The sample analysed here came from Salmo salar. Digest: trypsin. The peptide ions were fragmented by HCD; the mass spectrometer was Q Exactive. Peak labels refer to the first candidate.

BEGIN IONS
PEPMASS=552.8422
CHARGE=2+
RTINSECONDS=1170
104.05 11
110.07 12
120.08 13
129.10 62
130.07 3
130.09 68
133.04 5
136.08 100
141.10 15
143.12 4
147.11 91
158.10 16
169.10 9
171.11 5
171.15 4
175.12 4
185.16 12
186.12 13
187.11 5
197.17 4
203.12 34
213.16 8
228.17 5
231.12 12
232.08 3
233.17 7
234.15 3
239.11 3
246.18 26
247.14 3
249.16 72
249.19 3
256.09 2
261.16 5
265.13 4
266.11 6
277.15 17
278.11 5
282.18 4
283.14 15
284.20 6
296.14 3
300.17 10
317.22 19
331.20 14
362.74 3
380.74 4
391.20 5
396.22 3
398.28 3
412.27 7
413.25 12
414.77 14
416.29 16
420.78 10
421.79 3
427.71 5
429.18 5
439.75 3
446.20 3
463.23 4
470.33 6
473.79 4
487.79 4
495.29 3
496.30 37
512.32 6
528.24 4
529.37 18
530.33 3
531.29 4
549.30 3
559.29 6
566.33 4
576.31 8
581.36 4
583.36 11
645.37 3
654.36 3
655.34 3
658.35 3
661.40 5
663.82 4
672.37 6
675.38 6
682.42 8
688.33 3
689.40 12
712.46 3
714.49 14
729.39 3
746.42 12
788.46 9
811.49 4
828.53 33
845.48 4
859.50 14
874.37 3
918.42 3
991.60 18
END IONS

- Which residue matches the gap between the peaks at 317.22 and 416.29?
  The peaks are 99.07 apart, matching valine (V) with residue mass 99.07.

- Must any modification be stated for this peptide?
  The answer is yes: carbamidomethylation on K4.

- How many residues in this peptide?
  It has 9 residues.

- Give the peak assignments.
  147.11: y1 +K
246.18: y2 +V
317.22: y3 +A
416.29: y4 +V
529.37: y5 +L
714.49: y6 +K[Carbamidomethyl]
828.53: y7 +N
414.77: y7^2+
991.60: y8 +Y
496.30: y8^2+
277.15: b2 +IY
391.20: b3 +N
576.31: b4 +K[Carbamidomethyl]
689.40: b5 +L
788.46: b6 +V
859.50: b7 +A
129.10: y1-18
130.09: y1-17
228.17: y2-18
398.28: y4-18
487.79: y8-17^2+
559.29: b4-17
672.37: b5-17
249.16: a2
661.40: a5
143.12: VA-28 internal
171.11: VA internal
185.16: LV-28 internal
213.16: LV internal
278.11: YN internal
284.20: LVA internal
300.17: NK[Carbamidomethyl] internal
413.25: NK[Carbamidomethyl]L internal
463.23: YNK[Carbamidomethyl] internal
512.32: NK[Carbamidomethyl]LV internal
136.08: immonium Y

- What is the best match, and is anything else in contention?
  1. IYNK[Carbamidomethyl]LVAVK	fairly confident, 90%

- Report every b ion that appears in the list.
  b2, b3, b4, b5, b6 and b7.

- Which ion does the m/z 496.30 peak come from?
  The ion at m/z 496.30 is y8^2+, corresponding to the last 8 residues (YNKLVAVK), charge 2+.